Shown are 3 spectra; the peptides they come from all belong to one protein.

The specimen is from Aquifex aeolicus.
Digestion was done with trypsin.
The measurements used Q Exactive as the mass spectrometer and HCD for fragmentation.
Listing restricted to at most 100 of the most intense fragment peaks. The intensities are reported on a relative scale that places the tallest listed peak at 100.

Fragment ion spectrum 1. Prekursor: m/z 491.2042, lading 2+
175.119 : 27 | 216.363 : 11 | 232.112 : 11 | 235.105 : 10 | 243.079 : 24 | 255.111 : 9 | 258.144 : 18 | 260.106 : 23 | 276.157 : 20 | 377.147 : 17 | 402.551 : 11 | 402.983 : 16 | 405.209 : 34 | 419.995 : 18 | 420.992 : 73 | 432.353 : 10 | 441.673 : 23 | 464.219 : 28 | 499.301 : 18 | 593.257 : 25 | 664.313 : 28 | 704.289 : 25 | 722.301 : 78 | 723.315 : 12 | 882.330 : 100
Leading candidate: VC(+57.02)EEGMEK
Reliability: 0.99
Fragment ions: a2 (232.112), y2-H2O (258.144), b2 (260.106), y2 (276.157), y7++ (441.673), y4 (464.219), y5 (593.257), y6-H2O (704.289), y6 (722.301), y7 (882.330)

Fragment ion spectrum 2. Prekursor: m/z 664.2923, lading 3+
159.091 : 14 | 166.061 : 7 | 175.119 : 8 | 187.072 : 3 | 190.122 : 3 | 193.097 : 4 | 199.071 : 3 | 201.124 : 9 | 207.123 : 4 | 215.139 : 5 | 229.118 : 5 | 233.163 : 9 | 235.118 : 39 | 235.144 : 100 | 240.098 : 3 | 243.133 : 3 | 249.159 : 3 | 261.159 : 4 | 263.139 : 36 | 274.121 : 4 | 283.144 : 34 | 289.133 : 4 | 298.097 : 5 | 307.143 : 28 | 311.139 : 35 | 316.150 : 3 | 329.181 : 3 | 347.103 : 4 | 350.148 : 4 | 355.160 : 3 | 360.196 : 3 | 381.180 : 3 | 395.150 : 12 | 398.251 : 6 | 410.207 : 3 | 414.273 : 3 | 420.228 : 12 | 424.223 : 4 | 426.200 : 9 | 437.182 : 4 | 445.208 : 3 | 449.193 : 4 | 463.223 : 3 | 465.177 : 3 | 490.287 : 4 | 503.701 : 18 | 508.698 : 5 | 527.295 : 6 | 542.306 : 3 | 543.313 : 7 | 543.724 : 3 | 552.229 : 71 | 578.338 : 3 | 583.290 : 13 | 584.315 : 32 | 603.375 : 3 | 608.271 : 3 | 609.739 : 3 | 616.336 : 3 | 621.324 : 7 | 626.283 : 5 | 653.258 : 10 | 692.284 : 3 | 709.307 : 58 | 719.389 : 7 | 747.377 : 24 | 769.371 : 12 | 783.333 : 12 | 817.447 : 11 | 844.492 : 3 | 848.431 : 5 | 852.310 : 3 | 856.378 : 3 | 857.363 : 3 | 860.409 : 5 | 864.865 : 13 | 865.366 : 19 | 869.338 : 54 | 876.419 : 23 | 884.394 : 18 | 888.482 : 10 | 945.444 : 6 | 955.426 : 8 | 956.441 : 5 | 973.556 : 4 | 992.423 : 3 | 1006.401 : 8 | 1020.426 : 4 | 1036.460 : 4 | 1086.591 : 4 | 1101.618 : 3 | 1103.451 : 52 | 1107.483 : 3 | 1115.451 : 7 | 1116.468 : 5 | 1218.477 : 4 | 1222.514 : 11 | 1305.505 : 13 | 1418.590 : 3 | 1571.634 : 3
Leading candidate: YVYFISDPHC(+57.02)PYC(+57.02)NR
Reliability: 0.99
Fragment ions: y1 (175.119), int IS (201.124), int PH-CO (207.123), int FI-CO (233.163), int PH (235.118), a2 (235.144), int FI (261.159), b2 (263.139), int YF-CO (283.144), int HC(+57.02) (298.097), int YF (311.139), int ISD (316.150), int DPH (350.148), y5++ (355.160), int PHC(+57.02) (395.150), int VYF (410.207), int YFI (424.223), b3 (426.200), y3 (449.193), y7++ (503.701), y8++ (552.229), y9++ (609.739), y10++ (653.258), y5-NH3 (692.284), y5 (709.307), y12++ (783.333), y6-NH3 (852.310), y13++ (864.865), y13++ isotope (865.366), y6 (869.338), y7 (1006.401), y8 (1103.451), y9 (1218.477), y10 (1305.505), y11 (1418.590)

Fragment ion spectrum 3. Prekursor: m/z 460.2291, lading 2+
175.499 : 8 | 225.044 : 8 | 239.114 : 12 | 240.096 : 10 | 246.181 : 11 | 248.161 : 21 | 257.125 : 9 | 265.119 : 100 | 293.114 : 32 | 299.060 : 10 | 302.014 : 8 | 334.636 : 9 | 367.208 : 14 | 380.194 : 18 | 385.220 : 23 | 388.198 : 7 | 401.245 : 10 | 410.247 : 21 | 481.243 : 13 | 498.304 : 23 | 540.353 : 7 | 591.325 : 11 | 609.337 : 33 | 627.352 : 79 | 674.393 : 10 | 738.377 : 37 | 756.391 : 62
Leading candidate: YEELHTK
Reliability: 0.99
Fragment ions: int HT (239.114), y2 (248.161), a2 (265.119), b2 (293.114), y3-H2O (367.208), int ELH (380.194), y3 (385.220), int ELHT (481.243), y4 (498.304), y5-H2O (609.337), y5 (627.352), y6-H2O (738.377), y6 (756.391)

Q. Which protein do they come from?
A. Thiol:disulfide interchange protein (dsbC, O67863).

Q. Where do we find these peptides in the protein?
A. YVYFISDPHCPYCNR (119-133), YEELHTK (177-183), VCEEGMEK (189-196).

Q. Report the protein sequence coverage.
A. 13% (30 of 238 residues).